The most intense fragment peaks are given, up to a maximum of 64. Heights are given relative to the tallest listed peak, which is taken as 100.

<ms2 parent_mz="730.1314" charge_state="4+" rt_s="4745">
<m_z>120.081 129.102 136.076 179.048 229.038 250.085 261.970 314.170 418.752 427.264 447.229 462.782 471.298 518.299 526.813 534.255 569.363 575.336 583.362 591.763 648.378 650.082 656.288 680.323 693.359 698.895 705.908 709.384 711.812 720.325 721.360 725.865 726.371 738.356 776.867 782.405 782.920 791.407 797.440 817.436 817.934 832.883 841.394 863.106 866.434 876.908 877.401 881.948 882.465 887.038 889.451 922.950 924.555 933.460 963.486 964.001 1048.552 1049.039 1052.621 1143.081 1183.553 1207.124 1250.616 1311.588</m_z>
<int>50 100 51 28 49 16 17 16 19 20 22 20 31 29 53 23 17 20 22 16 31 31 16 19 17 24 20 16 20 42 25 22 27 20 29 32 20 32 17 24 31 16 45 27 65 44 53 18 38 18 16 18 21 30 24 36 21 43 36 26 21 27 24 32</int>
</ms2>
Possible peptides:
- KVVRELQAQIAELQEDFESEKASRN - 0.99
Modifications: none
Chemical formula: C124H205N37O44
Monoisotopic mass: 2916.4941 Da
Share of listed intensity explained: 38%
Cleavages seen: 13 of 24
Protein: Myosin-10 (MYH10, P35580)
Position in protein: 1111-1135
Organism: Homo sapiens
Observed mass: 2916.496 Da
Peaks accounted for: [(526.813, "b9 2+"), (120.081, "imm. F"), (841.394, "y14 2+"), (876.908, "y15 2+"), (720.325, "y12 2+"), (1052.621, "b9"), (1311.588, "y11"), (791.407, "y7"), (933.460, "y16 2+"), (776.867, "y13 2+"), (518.299, "b9-NH3 2+"), (534.255, "y9 2+"), (447.229, "y4"), (583.362, "b10 2+"), (725.865, "precursor-NH3 4+"), (924.555, "b8"), (427.264, "b7 2+"), (575.336, "y5"), (711.812, "y12-NH3 2+"), (462.782, "b8 2+"), (418.752, "b7-NH3 2+"), (832.883, "y14-NH3 2+"), (314.170, "IAE internal"), (656.288, "y11 2+"), (591.763, "y10 2+")]

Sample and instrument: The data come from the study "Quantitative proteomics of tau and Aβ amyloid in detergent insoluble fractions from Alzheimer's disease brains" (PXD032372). Sample: Homo sapiens. Recorded for this sample: material: frontal cortex; clinical group: Alzheimer's disease. Digested with Lys-N. MS instrument: Orbitrap Eclipse | fragmentation: HCD.